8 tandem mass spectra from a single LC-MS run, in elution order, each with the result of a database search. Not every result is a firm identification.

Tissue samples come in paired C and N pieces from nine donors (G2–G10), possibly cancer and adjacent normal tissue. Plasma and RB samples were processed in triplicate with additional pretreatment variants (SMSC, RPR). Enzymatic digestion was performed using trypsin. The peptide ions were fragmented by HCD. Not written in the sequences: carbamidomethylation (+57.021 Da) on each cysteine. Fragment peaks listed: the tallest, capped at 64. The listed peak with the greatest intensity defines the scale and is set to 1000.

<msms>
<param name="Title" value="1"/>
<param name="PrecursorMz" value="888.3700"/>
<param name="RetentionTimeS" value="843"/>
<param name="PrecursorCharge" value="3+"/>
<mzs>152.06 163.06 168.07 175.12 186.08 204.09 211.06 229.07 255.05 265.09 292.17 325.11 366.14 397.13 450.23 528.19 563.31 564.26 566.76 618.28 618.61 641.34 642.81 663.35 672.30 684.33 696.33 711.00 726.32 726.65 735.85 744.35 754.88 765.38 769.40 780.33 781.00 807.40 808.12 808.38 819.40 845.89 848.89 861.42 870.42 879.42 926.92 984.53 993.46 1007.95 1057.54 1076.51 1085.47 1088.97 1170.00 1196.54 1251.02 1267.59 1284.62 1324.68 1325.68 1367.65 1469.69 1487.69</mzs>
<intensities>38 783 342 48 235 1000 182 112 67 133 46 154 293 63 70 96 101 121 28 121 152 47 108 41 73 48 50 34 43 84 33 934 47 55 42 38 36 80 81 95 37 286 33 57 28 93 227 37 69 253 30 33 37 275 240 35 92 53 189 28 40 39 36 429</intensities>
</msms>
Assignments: 175.12 [y1] | 450.23 [y4] | 563.31 [y5] | 765.38 [y7] | 879.42 [y8] | 993.46 [y9] | 292.17 [b2] | 168.07 [HexNAc-2H2O] | 186.08 [HexNAc-H2O] | 204.09 [HexNAc] | 366.14 [HexHexNAc] | 528.19 [Hex2HexNAc] | 564.26 [Y2+++] | 618.28 [Y3+++] | 642.81 [Y0++] | 672.30 [Y4+++] | 726.32 [Y5+++] | 744.35 [Y1++] | 845.89 [Y2++] | 926.92 [Y3++] | 1007.95 [Y4++] | 1088.97 [Y5++] | 1284.62 [Y0] | 1487.69 [Y1] | 618.61 [Y3+++ M+1] | 726.65 [Y5+++ M+1]
Leading candidate: YKN(HexNAc2Hex6)NSDISSTR
Assignment confidence: probable, 90%

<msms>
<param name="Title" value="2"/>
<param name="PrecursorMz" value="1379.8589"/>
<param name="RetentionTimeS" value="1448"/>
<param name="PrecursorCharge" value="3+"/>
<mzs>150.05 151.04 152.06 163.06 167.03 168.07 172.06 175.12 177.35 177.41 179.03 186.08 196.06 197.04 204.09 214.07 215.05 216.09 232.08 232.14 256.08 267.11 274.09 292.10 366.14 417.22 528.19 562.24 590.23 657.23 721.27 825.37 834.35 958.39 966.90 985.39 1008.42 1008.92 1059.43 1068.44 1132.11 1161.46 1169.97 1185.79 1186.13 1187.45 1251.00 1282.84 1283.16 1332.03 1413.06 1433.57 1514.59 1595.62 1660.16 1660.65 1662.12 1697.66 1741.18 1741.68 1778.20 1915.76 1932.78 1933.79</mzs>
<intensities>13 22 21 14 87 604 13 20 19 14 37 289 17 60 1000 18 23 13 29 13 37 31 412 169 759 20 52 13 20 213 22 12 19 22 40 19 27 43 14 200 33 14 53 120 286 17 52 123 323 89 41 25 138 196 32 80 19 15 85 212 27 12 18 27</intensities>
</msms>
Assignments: 175.12 [y1] | 232.14 [y2] | 417.22 [y4] | 825.37 [y7] | 985.39 [y8] | 267.11 [b2] | 590.23 [b5] | 721.27 [b6] | 834.35 [b7] | 562.24 [a5] | 168.07 [HexNAc-2H2O] | 186.08 [HexNAc-H2O] | 204.09 [HexNAc] | 274.09 [NeuAc-H2O] | 292.10 [NeuAc] | 366.14 [HexHexNAc] | 528.19 [Hex2HexNAc] | 657.23 [HexHexNAcNeuAc] | 966.90 [Y0++] | 1068.44 [Y1++] | 1169.97 [Y2++] | 1251.00 [Y3++] | 1332.03 [Y4++] | 1413.06 [Y5++] | 1932.78 [Y0] | 1933.79 [Y0 M+1]
Leading candidate: HEEGHMLNCTCFGQGR carrying about 2205 Da of N-glycan of unsettled composition
Assignment confidence: probable, 90%

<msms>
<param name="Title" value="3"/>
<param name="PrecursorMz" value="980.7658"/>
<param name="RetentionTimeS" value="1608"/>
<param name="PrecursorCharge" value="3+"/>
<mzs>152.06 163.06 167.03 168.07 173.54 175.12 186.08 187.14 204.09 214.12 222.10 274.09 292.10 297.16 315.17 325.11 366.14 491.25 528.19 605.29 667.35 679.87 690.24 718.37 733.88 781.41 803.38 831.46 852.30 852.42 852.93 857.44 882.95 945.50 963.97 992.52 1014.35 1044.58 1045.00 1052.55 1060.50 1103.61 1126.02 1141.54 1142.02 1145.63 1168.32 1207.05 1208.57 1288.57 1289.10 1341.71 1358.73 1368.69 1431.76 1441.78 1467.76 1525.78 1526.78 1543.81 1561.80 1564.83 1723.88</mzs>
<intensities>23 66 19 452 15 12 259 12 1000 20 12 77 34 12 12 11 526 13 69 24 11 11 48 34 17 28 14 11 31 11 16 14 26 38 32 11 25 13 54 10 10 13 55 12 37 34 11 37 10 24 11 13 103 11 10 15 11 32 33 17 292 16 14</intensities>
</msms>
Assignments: 491.25 [y4] | 605.29 [y5] | 718.37 [y6] | 831.46 [y7] | 945.50 [y8] | 1044.58 [y9] | 1145.63 [y10] | 214.12 [b2] | 315.17 [b3] | 297.16 [b3-H2O] | 168.07 [HexNAc-2H2O] | 186.08 [HexNAc-H2O] | 204.09 [HexNAc] | 366.14 [HexHexNAc] | 528.19 [Hex2HexNAc] | 679.87 [Y0++] | 781.41 [Y1++] | 882.95 [Y2++] | 963.97 [Y3++] | 1045.00 [Y4++] | 1126.02 [Y5++] | 1358.73 [Y0] | 1561.80 [Y1]
Leading candidate: NVTVNILNDQTK, glycosylated (about 1582 Da of glycan, composition uncertain)
Assignment confidence: probable, 90%

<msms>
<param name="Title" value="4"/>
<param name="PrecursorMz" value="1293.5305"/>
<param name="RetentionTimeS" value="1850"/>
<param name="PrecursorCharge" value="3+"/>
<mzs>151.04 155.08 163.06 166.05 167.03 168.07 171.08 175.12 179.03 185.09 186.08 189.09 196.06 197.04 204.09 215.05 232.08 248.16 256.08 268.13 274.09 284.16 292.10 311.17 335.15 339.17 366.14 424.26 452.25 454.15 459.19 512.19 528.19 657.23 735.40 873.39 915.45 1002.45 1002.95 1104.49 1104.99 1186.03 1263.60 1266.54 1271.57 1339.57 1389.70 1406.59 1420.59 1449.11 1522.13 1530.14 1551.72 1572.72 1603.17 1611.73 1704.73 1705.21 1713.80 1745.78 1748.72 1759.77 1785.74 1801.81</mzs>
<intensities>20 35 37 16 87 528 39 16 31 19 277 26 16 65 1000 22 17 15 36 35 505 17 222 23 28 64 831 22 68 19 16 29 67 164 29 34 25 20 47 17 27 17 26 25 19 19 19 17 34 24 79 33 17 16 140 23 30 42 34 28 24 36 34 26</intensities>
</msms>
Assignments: no assignments
Leading candidate: no peptide assigned

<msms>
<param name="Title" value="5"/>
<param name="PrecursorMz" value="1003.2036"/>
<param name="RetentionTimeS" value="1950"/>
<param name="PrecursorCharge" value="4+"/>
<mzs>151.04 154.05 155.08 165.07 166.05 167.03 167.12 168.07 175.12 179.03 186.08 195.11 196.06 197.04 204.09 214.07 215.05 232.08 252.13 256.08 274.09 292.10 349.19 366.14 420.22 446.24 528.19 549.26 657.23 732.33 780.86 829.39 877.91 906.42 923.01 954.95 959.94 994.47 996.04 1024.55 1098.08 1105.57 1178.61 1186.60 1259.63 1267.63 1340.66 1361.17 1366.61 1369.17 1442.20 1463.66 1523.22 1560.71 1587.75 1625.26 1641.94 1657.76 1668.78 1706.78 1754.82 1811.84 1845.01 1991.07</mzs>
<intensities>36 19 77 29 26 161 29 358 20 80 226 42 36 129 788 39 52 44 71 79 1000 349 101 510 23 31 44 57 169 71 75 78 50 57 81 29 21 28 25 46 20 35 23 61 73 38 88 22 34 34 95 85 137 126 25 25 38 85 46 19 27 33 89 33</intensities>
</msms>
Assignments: no assignments
Leading candidate: unidentified

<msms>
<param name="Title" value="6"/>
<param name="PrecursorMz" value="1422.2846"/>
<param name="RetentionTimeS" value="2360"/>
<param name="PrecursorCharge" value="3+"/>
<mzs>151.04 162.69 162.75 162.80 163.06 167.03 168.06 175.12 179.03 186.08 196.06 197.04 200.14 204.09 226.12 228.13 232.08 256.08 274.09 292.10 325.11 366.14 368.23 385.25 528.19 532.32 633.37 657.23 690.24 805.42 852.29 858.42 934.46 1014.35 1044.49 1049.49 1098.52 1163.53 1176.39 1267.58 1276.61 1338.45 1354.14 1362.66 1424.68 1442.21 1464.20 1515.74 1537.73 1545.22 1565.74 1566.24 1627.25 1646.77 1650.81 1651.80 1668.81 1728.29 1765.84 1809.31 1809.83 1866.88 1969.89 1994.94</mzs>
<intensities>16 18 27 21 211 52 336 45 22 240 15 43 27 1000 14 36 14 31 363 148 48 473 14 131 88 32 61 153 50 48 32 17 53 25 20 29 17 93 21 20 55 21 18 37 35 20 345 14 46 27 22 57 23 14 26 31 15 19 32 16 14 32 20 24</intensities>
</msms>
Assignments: 175.12 [y1] | 385.25 [y3] | 532.32 [y4] | 633.37 [y5] | 805.42 [y7] | 934.46 [y8] | 1049.49 [y9] | 1163.53 [y10] | 1276.61 [y11] | 1537.73 [y13] | 1650.81 [y14] | 1765.84 [y15] | 1866.88 [y16] | 1994.94 [y17] | 228.13 [b2] | 368.23 [y3-NH3] | 200.14 [a2] | 168.06 [HexNAc-2H2O] | 186.08 [HexNAc-H2O] | 204.09 [HexNAc] | 366.14 [HexHexNAc] | 528.19 [Hex2HexNAc] | 1362.66 [Y0++] | 1464.20 [Y1++] | 1565.74 [Y2++] | 1646.77 [Y3++] | 1566.24 [Y2++ M+1] | 1651.80 [y14 M+1]
Leading candidate: NISTATAAQTDLNFINDEGDTFPLR with an N-glycan of about 1541 Da, composition not settled
Assignment confidence: probable, 90%

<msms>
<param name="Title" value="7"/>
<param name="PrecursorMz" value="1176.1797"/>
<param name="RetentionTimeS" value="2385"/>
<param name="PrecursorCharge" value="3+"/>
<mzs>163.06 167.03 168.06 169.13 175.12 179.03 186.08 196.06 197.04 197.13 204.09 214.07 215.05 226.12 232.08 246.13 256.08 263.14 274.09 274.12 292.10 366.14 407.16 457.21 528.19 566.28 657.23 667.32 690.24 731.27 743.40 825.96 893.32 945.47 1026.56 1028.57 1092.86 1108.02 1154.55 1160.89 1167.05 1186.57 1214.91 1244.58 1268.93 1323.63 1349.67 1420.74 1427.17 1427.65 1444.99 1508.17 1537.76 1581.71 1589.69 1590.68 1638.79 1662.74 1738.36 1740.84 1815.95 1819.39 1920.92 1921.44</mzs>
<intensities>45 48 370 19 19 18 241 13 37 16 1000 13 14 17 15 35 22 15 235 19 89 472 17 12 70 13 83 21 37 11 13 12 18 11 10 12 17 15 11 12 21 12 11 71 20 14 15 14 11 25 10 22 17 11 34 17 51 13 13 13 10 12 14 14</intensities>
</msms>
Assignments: no assignments
Leading candidate: no reliable match

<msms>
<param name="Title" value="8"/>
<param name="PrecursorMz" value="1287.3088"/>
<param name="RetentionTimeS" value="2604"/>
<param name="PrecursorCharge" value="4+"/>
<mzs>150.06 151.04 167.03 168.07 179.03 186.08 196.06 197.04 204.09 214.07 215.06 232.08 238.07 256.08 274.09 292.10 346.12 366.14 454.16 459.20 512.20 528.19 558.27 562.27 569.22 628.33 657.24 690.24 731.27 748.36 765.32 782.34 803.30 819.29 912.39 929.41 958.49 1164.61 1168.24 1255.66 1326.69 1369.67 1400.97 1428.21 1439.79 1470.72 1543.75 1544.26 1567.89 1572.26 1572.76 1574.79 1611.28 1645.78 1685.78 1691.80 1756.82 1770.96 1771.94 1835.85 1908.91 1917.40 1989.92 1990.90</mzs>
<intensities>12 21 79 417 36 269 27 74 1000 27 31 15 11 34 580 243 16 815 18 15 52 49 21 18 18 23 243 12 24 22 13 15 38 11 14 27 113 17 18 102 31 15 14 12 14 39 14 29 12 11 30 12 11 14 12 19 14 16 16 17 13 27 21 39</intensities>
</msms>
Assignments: 562.27 [y5] | 748.36 [y6] | 958.49 [y8] | 1255.66 [y11] | 628.33 [y11++] | 1326.69 [y12] | 1439.79 [y13] | 782.34 [b7] | 929.41 [b8] | 765.32 [b7-NH3] | 912.39 [b8-NH3] | 168.07 [HexNAc-2H2O] | 186.08 [HexNAc-H2O] | 204.09 [HexNAc] | 274.09 [NeuAc-H2O] | 292.10 [NeuAc] | 366.14 [HexHexNAc] | 512.20 [HexHexNAcFuc] | 528.19 [Hex2HexNAc] | 657.24 [HexHexNAcNeuAc] | 1470.72 [Y1++] | 1543.75 [Y1+Fuc++] | 1572.26 [Y2++] | 1544.26 [Y1+Fuc++ M+1] | 1572.76 [Y2++ M+1]
Leading candidate: NPNNDQVFPNGTLAPSIPIWGGSWR, glycosylated (about 2409 Da of glycan, composition uncertain)
Assignment confidence: probable, 90%